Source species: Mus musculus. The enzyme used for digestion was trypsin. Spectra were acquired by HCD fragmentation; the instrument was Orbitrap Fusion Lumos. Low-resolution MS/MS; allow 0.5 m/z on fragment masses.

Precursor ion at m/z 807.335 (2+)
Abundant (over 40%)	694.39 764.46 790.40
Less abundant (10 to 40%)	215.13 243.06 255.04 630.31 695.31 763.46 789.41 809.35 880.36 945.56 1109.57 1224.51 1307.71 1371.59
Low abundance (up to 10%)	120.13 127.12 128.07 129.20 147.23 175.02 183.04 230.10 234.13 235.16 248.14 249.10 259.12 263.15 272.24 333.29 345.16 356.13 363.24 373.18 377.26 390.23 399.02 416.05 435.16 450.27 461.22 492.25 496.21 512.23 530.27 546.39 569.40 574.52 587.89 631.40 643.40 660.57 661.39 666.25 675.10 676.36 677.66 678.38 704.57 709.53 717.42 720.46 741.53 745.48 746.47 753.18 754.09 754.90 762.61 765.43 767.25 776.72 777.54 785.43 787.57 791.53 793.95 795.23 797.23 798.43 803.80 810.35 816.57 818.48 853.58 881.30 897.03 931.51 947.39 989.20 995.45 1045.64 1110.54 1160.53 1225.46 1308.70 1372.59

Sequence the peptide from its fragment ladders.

The precursor has m/z 807.335 and charge 2+, which gives a neutral mass of 1612.655 Da.

y ladder from the C-terminus, baseline water + proton = 19.018:
y1 147.23: +128.21 = K/Q
y2 234.13: +86.90 = S
y3 363.24: +129.11 = E
y4 450.27: +87.03 = S
y6 694.39: +244.12 = tentatively D + E, or F + P, or L/I + M, or M(+15.99) + P, order unknown
y7 809.35: +114.96 = D
y8 880.36: +71.01 = A
y9 995.45: +115.09 = D
y10 1109.57: +114.12 = N
y11 1224.51: +114.94 = D
y12 1371.59: +147.08 = F
Gap between the last y ion and the whole peptide (MH+): 242.07 = tentatively E + L/I, or K/Q + N, order unknown

Starting from a proton (1.007), the b series reads from the N-terminus:
b2 243.06: +242.05 = tentatively E + L/I, or K/Q + N, order unknown
b3 390.23: +147.17 = F

Sequence with mass gaps: <gap 242.05>FDNDAD<gap 244.12>SES(K/Q).

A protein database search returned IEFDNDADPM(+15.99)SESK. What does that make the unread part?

242.05 = IE (calculated 242.127)
244.12 = PM(+15.99) (calculated 244.088)
Whole peptide: calculated 1612.656 Da, measured 1612.655.

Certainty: 99%
Annotated peaks:
m/z 120.13: immonium F
m/z 129.20: y1-H2O
m/z 147.23: y1
m/z 215.13: a2
m/z 234.13: y2
m/z 243.06: b2
m/z 363.24: y3
m/z 373.18: b3-NH3
m/z 390.23: b3
m/z 450.27: y4
m/z 676.36: y6-H2O
m/z 694.39: y6
m/z 695.31: y6 isotope
m/z 717.42: b6-NH3
m/z 809.35: y7
m/z 810.35: y7 isotope
m/z 880.36: y8
m/z 881.30: y8 isotope
m/z 995.45: y9
m/z 1109.57: y10
m/z 1110.54: y10 isotope
m/z 1224.51: y11
m/z 1225.46: y11 isotope
m/z 1371.59: y12
m/z 1372.59: y12 isotope